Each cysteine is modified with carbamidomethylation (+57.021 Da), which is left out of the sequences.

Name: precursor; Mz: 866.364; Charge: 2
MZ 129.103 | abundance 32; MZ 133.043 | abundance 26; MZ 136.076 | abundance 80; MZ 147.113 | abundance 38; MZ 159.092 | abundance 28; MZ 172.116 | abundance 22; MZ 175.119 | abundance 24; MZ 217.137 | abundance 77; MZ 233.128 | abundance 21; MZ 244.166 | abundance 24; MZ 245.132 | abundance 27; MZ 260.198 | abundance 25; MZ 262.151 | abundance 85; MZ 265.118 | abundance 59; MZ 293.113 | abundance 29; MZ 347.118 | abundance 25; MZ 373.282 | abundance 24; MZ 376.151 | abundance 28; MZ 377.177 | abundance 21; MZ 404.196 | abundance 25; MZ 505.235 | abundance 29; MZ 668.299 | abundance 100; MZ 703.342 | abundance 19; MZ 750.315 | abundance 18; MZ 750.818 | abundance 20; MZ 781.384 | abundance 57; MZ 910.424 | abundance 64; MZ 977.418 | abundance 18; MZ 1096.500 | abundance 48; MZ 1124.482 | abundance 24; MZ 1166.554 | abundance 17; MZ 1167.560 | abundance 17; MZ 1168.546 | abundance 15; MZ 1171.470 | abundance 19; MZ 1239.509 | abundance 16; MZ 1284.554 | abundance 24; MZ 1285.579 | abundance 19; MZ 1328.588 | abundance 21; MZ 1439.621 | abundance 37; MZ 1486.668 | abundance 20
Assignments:
175.119: y_1 +R
262.151: y_2 +S
377.177: y_3 +D
505.235: y_4 +Q
668.299: y_5 +Y
781.384: y_6 +I
910.424: y_7 +E
1096.500: y_8 +W
1439.621: y_12
293.113: b_2 +YE
265.118: a_2
136.076: imm. Y
159.092: imm. W
Top hit: YEGGNDWEIYQDSR - confident
Elemental formula: C75H102N20O28 | Calculated mass: 1730.7172 Da | Matched intensity: 50% | Source protein: Phosphomannomutase (NEMVEDRAFT_v1g159761, A7RKH5) | Organism: Nematostella vectensis | Observed mass: 1730.713 Da | Residues the ladder does not order: Y1-E2, G3-D6

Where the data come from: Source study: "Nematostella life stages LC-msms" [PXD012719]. The sample derives from Nematostella vectensis. Digested with trypsin. The instrument was Q Exactive, and the fragmentation method was HCD.